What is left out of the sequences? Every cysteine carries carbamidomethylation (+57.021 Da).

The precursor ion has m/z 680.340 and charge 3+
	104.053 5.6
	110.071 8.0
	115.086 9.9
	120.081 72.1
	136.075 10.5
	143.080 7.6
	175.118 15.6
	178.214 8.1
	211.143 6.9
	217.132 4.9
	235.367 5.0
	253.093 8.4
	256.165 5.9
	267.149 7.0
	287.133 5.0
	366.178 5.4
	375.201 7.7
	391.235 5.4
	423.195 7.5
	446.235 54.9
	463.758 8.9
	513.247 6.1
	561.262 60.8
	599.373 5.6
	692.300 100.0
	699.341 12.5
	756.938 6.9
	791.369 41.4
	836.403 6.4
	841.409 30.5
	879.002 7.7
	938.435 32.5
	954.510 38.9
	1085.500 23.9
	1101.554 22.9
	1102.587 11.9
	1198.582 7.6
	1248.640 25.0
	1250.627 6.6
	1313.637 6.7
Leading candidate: AALYGIHDIFFVMDAAER (0.99)
Mods: none
Molecular formula: C94H139N23O26S
Share of listed intensity explained: 86%
Cleavages seen: 12 of 17
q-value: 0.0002
Observed mass: 2037.998 Da
Order not fixed by the main ion series: Y4-H7, A16-E17
Peaks accounted for:
mz,ion
175.118,y1
375.201,y3
446.235,y4
561.262,y5
692.300,y6
791.369,y7
938.435,y8
1085.500,y9
1198.582,y10
1313.637,y11
143.080,b2
256.165,b3
841.409,b8
954.510,b9
1101.554,b10
1248.640,b11
287.133,y2-NH3
115.086,a2
253.093,int. HD
366.178,int. IHD
423.195,int. GIHD
513.247,int. HDIF
104.053,imm M
110.071,imm H
120.081,imm F
136.075,imm Y

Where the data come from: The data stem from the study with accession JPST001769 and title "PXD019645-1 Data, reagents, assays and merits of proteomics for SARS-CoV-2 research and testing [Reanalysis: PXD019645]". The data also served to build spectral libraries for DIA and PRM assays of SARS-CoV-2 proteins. Enzyme used for proteolysis: trypsin. Analysis was carried out on Orbitrap Fusion Lumos.